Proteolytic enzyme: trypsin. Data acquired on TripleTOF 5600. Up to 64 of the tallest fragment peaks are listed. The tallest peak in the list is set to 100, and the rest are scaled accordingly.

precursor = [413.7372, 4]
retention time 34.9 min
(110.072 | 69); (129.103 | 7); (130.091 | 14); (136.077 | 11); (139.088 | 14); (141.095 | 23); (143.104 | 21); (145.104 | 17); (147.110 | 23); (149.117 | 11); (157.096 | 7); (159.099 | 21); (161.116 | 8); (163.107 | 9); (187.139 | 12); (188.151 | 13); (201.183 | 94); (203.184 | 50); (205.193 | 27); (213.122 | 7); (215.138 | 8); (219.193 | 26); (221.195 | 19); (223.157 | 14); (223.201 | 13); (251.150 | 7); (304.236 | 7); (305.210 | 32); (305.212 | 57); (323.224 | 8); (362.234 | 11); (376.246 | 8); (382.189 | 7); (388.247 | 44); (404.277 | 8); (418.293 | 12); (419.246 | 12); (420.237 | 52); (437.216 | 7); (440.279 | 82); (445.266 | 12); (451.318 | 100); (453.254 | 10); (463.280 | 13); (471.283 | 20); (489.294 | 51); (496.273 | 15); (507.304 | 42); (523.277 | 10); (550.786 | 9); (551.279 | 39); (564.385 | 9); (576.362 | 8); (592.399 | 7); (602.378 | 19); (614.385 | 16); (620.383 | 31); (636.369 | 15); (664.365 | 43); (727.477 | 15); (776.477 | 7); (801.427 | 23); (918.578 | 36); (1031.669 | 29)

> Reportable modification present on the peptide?
Yes, as follows: an iTRAQ 8-plex tag on the N-terminus and an iTRAQ 8-plex tag on K9.

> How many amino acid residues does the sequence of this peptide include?
9 residues.

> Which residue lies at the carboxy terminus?
K, lysine.

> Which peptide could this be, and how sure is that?
[iTRAQ8plex]-DMIHIADTK[iTRAQ8plex]
How sure: 0.99

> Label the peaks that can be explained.
110.072 imm H | 305.212 cleaved tag | 382.189 int MIH | 420.237 b1 | 437.216 int HIAD | 451.318 y1 | 523.277 a2 | 550.786 b7++ | 551.279 b2 | 636.369 a3 | 664.365 b3 | 801.427 b4

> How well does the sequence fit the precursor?
Error in ppm: -1.7 (calculated m/z 413.7379).

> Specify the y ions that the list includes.
y1.

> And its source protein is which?
Eukaryotic translation initiation factor 3 subunit L (EIF3L, Q9Y262), residues 526 to 534.

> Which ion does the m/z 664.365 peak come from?
The ion at m/z 664.365 is b3, corresponding to the first 3 residues (DMI), charge 1+.